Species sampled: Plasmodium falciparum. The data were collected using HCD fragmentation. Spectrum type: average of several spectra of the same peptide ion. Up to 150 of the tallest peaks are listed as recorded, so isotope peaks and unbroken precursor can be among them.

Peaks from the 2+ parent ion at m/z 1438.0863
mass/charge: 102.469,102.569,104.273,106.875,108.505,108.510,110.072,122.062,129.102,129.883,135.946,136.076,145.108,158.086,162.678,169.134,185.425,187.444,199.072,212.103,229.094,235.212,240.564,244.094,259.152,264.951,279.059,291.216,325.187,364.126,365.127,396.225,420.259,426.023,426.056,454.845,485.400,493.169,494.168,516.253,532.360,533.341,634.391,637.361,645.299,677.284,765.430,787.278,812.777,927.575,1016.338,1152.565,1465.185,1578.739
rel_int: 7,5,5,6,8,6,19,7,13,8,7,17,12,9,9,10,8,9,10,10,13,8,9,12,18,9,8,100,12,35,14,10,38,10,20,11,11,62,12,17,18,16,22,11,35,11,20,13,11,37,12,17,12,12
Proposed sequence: [iTRAQ4plex]-NQEEGS[Phospho]TNC[Carbamidomethyl]S[Phospho]NVVEEEMTLEK[iTRAQ4plex]
Confidence in the match: toss-up
Other candidates: [iTRAQ4plex]-NQEEGS[Phospho]T[Phospho]NC[Carbamidomethyl]SNVVEEEMTLEK[iTRAQ4plex] [long shot]; [iTRAQ4plex]-NQEEGST[Phospho]NC[Carbamidomethyl]S[Phospho]NVVEEEMTLEK[iTRAQ4plex] [long shot]
Identified fragments, taking the likeliest candidate:
291.216	y1
420.259	y2
533.341	y3
634.391	y4
765.430	y5
1152.565	y8
259.152	b1
516.253	b3
645.299	b4
145.108	whole tag